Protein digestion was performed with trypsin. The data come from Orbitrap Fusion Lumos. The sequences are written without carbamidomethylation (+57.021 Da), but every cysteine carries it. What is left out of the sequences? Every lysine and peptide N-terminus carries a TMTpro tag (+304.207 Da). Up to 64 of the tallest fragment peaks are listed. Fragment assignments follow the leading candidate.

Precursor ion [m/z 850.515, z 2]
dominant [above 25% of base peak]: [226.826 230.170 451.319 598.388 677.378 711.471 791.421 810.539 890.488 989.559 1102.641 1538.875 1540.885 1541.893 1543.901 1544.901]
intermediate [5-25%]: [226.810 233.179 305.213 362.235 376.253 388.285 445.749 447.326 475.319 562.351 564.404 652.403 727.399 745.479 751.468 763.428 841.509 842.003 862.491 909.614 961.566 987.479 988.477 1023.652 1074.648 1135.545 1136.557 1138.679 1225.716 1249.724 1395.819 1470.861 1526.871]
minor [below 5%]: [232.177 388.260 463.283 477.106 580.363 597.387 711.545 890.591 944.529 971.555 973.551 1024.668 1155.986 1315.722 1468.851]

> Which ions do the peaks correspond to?
ion	m/z
tag ion	305.213
b1	362.235
a2	447.326
y1	451.319
b2	475.319
b3	562.351
y2	598.388
b4	677.378
y3	711.471
a5	763.428
b5	791.421
y4	810.539
parent-H2O 2+	841.509
parent-NH3 2+	842.003
a6	862.491
b6	890.488
y5	909.614
a7	961.566
b7-H2O	971.555
b7	989.559
y6	1023.652
a8	1074.648
b8	1102.641
y7	1138.679
y8	1225.716

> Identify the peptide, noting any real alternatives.
GLSDNVVIFK, probability 99%

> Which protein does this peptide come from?
Peptide ABC transporter, permease protein (Bd0358, Q6MQU8), residues 249 to 258.